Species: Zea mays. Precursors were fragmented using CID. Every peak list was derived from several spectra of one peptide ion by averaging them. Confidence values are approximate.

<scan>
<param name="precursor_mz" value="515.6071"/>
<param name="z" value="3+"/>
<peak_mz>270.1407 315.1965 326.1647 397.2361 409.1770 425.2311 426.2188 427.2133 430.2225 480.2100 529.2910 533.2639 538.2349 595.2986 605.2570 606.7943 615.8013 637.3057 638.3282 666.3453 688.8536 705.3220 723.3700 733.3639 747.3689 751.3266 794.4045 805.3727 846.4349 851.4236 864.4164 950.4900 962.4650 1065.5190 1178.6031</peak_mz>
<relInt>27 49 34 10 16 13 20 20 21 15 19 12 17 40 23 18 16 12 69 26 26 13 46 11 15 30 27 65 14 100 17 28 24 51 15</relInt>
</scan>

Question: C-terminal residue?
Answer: Lysine, i.e. K.

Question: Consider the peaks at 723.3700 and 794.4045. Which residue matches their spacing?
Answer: Gap of 71.0345 observed, consistent with residue mass 71.0371 for alanine (A).

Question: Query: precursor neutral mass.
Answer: Multiplying (m/z − 1.00728) by 3 gives a neutral mass of 1543.799 Da.

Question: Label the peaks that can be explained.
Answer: 315.1965 y3 +PAK, 430.2225 y4 +D, 529.2910 y5 +V, 666.3453 y6 +H, 723.3700 y7 +G, 794.4045 y8 +A, 851.4236 y9 +G, 426.2188 y9^2, 950.4900 y10 +V, 1065.5190 y11 +D, 533.2639 y11^2, 1178.6031 y12 +L, 638.3282 y13^2 +P, 688.8536 y14^2 +T, 270.1407 b3 +PAT, 595.2986 b6 +PLD, 615.8013 b13^2, 606.7943 b13-H2O^2, 326.1647 int(PLD), 409.1770 int(GHVD), 425.2311 int(PLDV), 427.2133 int(TPLD)

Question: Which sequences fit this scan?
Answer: PATPLDVGAGHVDPAK [99%]

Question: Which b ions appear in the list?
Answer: b3, b6 and b13.

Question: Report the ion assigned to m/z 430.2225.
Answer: Assignment for m/z 430.2225: y4, i.e. the last 4 residues (DPAK), charge 1+.

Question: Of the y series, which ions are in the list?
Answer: y3, y4, y5, y6, y7, y8, y9, y10, y11, y12, y13 and y14.

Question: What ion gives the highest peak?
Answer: Peak m/z 851.4236 -> y9: the last 9 residues (GAGHVDPAK), charge 1+.